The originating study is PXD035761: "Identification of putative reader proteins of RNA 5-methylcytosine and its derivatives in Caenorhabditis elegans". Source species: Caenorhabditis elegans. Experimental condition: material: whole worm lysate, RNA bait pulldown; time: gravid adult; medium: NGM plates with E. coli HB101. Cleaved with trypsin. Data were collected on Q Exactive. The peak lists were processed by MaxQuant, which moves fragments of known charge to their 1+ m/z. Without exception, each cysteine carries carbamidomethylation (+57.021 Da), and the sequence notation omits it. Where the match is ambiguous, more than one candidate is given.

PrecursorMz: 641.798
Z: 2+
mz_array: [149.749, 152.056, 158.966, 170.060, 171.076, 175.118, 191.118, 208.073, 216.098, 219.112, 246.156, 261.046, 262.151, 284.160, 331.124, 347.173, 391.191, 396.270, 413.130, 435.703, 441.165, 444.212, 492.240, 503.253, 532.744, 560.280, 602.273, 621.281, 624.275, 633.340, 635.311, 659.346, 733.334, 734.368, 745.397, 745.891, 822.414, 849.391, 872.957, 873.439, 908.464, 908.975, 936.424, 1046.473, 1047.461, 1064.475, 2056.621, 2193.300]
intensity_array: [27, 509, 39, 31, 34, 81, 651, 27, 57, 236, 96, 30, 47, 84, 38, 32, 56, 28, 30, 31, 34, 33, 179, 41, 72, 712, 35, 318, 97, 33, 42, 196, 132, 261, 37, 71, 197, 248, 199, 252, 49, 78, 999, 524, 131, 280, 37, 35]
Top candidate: AFQSDLETESR
Probability: 99%
Modified residues: none; Cleavages seen: 9 of 10; Precursor neutral mass: 1281.581 Da
Assigned peaks: 175.118 y1, 262.151 y2, 391.191 y3, 492.240 y4, 621.281 y5, 734.368 y6, 849.391 y7, 936.424 y8, 1064.475 y9, 532.744 y9^2, 219.112 b2, 347.173 b3, 1046.473 y9-H2O, 1047.461 y9-NH3, 191.118 a2, 216.098 internal-QS, 331.124 internal-QSD